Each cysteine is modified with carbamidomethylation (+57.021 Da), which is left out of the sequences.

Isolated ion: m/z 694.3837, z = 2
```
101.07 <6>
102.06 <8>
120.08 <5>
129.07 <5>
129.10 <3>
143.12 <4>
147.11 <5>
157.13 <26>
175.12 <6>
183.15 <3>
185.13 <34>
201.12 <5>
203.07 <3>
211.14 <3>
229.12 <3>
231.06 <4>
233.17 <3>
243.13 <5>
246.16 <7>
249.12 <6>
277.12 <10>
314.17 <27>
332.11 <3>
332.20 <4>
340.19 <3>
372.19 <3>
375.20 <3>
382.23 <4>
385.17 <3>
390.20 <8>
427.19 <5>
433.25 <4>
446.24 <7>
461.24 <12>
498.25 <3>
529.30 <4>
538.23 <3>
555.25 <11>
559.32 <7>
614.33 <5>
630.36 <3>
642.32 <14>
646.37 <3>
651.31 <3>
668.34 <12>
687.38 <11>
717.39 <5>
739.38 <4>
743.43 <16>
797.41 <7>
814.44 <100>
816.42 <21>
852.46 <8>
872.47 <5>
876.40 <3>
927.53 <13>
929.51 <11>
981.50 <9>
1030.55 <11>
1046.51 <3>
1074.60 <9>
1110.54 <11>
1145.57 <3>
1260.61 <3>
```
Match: ALEFLPSNQQIK (prob. 99%)
Mods: none | Formula: C63H102N16O19 | Precursor error: +1.5 ppm | Matched intensity: 59% | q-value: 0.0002 | Protein: NAD-specific glutamate dehydrogenase (gdhB2, A0ABY3Z564) | Protein's organism: Streptomyces rimosus | Neutral mass: 1386.753 Da | Stretches of unproven order: A1-L2, N8-I11
Explained peaks: immonium Q = 101.07; immonium E = 102.06; immonium F = 120.08; y1-H2O = 129.10; y1 = 147.11; a2 = 157.13; internal-LP-CO = 183.15; b2 = 185.13; internal-LP = 211.14; internal-LE = 243.13; internal-EF-CO = 249.12; internal-EF = 277.12; b3 = 314.17; internal-LEF = 390.20; internal-PSNQ = 427.19; a4 = 433.25; b4 = 461.24; internal-PSNQQ = 555.25; y5 = 630.36; internal-PSNQQI = 668.34; y6 = 717.39; y7-NH3 = 797.41; y7 = 814.44; y8 = 927.53; y9 = 1074.60

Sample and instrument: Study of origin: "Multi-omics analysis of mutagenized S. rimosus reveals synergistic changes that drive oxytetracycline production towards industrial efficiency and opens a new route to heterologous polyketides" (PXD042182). The origin of the sample is Streptomyces rimosus subsp. rimosus. Conditions of this sample: material: cells. The digest was prepared with trypsin. Mass spectrometer: Q Exactive HF. These are deconvoluted peaks, so an ion of higher charge, the precursor included, can appear at its 1+ m/z.